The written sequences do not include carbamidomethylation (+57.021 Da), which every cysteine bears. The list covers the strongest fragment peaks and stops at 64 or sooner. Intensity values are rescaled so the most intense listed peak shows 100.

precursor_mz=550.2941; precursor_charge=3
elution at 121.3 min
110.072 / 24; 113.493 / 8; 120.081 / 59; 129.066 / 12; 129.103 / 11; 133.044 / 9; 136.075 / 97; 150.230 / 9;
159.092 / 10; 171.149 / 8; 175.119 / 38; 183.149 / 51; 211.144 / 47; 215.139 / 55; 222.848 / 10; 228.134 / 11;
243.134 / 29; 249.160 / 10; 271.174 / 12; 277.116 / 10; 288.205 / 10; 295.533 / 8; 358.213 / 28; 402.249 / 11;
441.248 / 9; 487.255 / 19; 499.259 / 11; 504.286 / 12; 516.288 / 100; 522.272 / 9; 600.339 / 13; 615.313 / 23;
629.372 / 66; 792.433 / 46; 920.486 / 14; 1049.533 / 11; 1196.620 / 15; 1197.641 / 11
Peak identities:
* 175.119 = y1 +R
* 288.205 = y2 +L
* 402.249 = y3 +N
* 516.288 = y4 +N
* 629.372 = y5 +I
* 792.433 = y6 +Y
* 920.486 = y7 +Q
* 1049.533 = y8 +E
* 1196.620 = y9 +F
* 243.134 = b2 +LE
* 600.339 = b5 +PLF
* 271.174 = y2-NH3
* 499.259 = y4-NH3
* 215.139 = a2
* 183.149 = int(PL-CO)
* 211.144 = int(PL)
* 228.134 = int(IN)
* 277.116 = int(FE)
* 358.213 = int(PLF)
* 487.255 = int(EPLF)
* 615.313 = int(PLFEQ)
* 120.081 = F immonium
* 136.075 = Y immonium
Interpretation: LEPLFEQYINNLR
Estimated confidence: 99%
PTMs: none
Chemical formula: C76H117N19O22
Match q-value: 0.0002
Measured neutral mass: 1647.860 Da

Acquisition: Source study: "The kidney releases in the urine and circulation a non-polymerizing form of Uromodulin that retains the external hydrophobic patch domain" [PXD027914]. Origin (species): Homo sapiens. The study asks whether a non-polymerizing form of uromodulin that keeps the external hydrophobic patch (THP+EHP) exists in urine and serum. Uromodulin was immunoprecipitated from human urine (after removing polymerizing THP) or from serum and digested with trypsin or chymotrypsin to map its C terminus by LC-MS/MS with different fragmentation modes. The sample: material: urine; method: Orbitrap Exploris 480, FAIMS 3 compensation voltages, 180 min gradient. Enzyme used for proteolysis: trypsin. Fragmentation: HCD.